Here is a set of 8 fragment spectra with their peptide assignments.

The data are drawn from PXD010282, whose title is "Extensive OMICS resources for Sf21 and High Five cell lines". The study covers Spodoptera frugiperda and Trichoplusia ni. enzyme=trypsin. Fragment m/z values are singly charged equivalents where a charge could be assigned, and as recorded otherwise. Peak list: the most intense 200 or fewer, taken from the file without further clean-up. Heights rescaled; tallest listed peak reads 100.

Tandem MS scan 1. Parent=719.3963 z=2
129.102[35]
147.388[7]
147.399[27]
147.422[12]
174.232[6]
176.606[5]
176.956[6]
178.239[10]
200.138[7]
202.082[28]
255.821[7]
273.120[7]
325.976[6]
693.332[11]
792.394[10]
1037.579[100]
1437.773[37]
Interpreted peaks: 1037.579 is y9+, 202.082 is b2+ +SN, 273.120 is b3+ +A, 129.102 is y1-H2O+, 200.138 is internal AK, 693.332 is internal PPHDFV
Candidate: SNAKPPHDFVVVK (0.90)
Elemental formula: C66H104N18O18

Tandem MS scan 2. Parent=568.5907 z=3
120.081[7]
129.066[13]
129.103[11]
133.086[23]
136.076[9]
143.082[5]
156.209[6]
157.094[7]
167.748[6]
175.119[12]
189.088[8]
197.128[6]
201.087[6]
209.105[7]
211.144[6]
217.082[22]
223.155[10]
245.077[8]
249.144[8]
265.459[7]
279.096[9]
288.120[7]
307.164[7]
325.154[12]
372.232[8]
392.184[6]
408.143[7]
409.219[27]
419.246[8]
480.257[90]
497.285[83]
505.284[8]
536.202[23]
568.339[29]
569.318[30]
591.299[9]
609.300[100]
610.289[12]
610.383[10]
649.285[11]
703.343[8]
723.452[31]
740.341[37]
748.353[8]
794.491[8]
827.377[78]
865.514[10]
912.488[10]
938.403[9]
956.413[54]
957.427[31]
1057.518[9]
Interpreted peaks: 175.119 is y1+ +R, 409.219 is y3+ +SF, 480.257 is y4+ +A, 609.300 is y5+ +E, 740.341 is y6+ +M, 827.377 is y7+ +S, 956.413 is y8+ +E, 129.066 is b2+ +GA, 536.202 is b5+ +EDY, 649.285 is b6+ +L, 748.353 is b7+ +V, 938.403 is y8-H2O+, 189.088 is internal ES-CO, 201.087 is internal AE, 217.082 is internal ES, 245.077 is internal ED, 279.096 is internal DY, 288.120 is internal EAS, 392.184 is internal DYL, 408.143 is internal EDY, 120.081 is imm F, 136.076 is imm Y
Candidate: GAEDYLVESMEASFR (0.99)
Elemental formula: C73H110N18O27S

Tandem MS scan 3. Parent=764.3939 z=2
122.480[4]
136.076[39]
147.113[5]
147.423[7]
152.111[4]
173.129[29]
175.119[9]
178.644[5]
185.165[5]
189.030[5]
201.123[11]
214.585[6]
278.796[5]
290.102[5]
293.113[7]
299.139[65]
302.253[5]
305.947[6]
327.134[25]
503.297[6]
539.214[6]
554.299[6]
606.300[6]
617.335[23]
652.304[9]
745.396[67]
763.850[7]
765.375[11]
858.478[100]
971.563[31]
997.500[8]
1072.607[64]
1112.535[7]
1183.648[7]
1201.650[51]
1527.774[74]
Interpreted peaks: 175.119 is y1+ +R, 503.297 is y4+ +SIQ, 617.335 is y5+ +N, 745.396 is y6+ +Q, 858.478 is y7+ +I, 971.563 is y8+ +L, 1072.607 is y9+ +T, 1201.650 is y10+ +E, 327.134 is b2+ +YY, 1112.535 is b9+, 1183.648 is y10-H2O+, 539.214 is b4-H2O+, 652.304 is b5-H2O+, 299.139 is a2+, 1527.774 is prec+, 173.129 is internal SI-CO, 201.123 is internal SI, 293.113 is internal YE, 136.076 is imm Y
Candidate: YYETLIQNSIQR (0.99)
Elemental formula: C68H106N18O22

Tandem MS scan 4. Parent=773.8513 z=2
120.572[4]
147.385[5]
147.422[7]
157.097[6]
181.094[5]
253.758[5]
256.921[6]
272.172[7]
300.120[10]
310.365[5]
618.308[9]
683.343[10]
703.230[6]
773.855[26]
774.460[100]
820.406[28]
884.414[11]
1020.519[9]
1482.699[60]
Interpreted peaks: 272.172 is y2+ +PR, 618.308 is y5+ +AM(+15.99)Q, 884.414 is y7+ +HE, 300.120 is b3+ +SPD, 683.343 is y6-CH4SO+, 820.406 is y7-CH4SO+, 1020.519 is y9-CH4SO+, 157.097 is a2+, 773.855 is prec++
Candidate: SPDYSLHEAM(+15.99)QPR (0.90)
Elemental formula: C65H99N19O23S

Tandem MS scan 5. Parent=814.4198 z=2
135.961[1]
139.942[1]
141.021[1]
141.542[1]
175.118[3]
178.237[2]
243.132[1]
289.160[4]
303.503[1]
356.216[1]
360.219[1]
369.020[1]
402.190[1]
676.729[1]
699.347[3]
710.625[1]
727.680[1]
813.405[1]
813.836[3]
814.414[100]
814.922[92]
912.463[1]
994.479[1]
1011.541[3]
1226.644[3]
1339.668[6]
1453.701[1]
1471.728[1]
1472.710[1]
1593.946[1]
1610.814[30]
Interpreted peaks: 175.118 is y1+ +R, 289.160 is y2+ +N, 1226.644 is y11+, 1471.728 is y13+ +MN, 402.190 is b3+ +RMN, 699.347 is b6+ +PSI, 912.463 is b8+ +NV, 1011.541 is b9+ +V, 1339.668 is b12+ +AQE, 1453.701 is b13+ +N, 814.414 is prec++, 814.922 is prec++ iso1
Candidate: RMNPSINVVAQENR (0.99)
Elemental formula: C66H114N24O22S

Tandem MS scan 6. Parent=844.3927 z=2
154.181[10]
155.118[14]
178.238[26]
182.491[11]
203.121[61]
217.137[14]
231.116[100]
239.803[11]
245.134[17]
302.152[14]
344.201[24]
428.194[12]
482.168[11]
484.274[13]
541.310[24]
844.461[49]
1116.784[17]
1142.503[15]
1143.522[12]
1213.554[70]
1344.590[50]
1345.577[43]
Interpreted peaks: 541.310 is y5+, 1142.503 is y10+, 1213.554 is y11+ +A, 1344.590 is y12+ +M, 231.116 is b2+ +VM, 344.201 is b3+ +I, 203.121 is a2+, 217.137 is internal MI-CO, 245.134 is internal MI
Candidate: VMIMADQDQDGSHIK (0.90)
Elemental formula: C69H114N20O25S2

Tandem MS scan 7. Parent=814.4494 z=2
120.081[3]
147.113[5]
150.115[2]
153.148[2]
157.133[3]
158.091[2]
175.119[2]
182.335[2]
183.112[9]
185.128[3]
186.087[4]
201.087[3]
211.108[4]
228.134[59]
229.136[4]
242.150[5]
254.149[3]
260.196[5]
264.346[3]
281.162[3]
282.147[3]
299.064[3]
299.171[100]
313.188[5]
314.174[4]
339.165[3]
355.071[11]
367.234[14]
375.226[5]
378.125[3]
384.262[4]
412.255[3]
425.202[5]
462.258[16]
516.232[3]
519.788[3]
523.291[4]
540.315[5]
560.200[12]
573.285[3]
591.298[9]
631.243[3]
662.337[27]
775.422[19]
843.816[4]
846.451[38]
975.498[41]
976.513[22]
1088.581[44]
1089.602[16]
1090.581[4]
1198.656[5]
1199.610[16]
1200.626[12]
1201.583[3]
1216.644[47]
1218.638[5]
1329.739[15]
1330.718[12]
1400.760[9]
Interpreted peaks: 147.113 is y1+ +K, 260.196 is y2+ +L, 375.226 is y3+ +D, 462.258 is y4+ +S, 591.298 is y5+ +E, 662.337 is y6+ +A, 775.422 is y7+ +L, 846.451 is y8+ +A, 975.498 is y9+ +E, 1088.581 is y10+ +L, 1216.644 is y11+ +Q, 1329.739 is y12+ +L, 1400.760 is y13+ +A, 228.134 is b2+ +LN, 299.171 is b3+ +A, 412.255 is b4+ +L, 540.315 is b5+ +Q, 573.285 is y5-H2O+, 1199.610 is y11-NH3+, 211.108 is b2-NH3+, 281.162 is b3-H2O+, 282.147 is b3-NH3+, 523.291 is b5-NH3+, 384.262 is a4+, 157.133 is internal AL-CO, 158.091 is internal NA-CO, 185.128 is internal AL, 186.087 is internal NA, 201.087 is internal EA, 242.150 is internal LQ, 313.188 is internal ALQ, 229.136 is b2+ iso1
Candidate: LNALQLEALAESDLK (0.99)
Elemental formula: C71H122N18O25

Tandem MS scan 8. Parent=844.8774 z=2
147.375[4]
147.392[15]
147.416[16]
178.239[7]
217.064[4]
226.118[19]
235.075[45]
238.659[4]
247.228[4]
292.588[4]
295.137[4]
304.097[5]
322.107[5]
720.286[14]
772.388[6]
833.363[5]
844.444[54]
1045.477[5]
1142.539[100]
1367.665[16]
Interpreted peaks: 772.388 is y6+, 1045.477 is y9+ +GTD, 1142.539 is y10+ +P, 235.075 is b2+ +M(+15.99)S, 322.107 is b3+ +S, 217.064 is b2-H2O+, 304.097 is b3-H2O+, 226.118 is internal PQ
Candidate: M(+15.99)SSPQPGTDAYDLYK (0.90)
Elemental formula: C73H109N17O27S